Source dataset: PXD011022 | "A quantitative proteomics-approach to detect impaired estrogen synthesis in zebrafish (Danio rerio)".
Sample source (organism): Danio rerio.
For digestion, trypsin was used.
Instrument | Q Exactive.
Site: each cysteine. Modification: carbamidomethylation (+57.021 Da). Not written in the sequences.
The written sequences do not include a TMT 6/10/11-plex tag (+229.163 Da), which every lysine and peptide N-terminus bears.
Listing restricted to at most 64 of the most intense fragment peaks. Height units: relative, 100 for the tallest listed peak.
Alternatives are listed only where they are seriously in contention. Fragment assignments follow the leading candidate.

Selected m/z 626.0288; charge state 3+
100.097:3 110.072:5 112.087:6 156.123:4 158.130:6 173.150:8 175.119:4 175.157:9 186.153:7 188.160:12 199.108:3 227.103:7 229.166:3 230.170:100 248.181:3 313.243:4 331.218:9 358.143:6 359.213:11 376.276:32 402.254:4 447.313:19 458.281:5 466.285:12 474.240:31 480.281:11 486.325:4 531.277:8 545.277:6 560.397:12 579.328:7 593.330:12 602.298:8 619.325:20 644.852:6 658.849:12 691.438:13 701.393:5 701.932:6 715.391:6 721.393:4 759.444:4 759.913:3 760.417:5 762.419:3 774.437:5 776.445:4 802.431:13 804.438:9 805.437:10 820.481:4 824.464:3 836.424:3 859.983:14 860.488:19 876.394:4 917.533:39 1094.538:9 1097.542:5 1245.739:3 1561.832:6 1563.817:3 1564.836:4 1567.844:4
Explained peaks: y1 +K = 376.276; y2 +A = 447.313; y3 +L = 560.397; y4 +M = 691.438; y5 +E = 820.481; y6 +P = 917.533; y9^2 +AGK = 701.932; y10^2 +D = 759.444; b1 +E = 359.213; b2 +D = 474.240; b3 +A = 545.277; b4 +G = 602.298; b5^2 +K = 480.281; b7^2 +PE = 593.330; b8^2 +M = 658.849; b9^2 +L = 715.391; a1 = 331.218; internal PEM = 358.143; internal AGK = 486.325; cleaved tag = 230.170
Peptide matches:
1. EDAGKPEMLAK (prob. 0.99)
Modifications: only the fixed ones; Elemental formula: C74[13C]12H145N16[15N]3O24S; Monoisotopic mass: 1875.0744 Da; Mass error: -5.2 ppm; Protein: Heterogeneous nuclear ribonucleoprotein A0,-like (hnrnpa0l, Q7ZU48); Position in protein: 85-95; Residues whose order the peaks leave open: none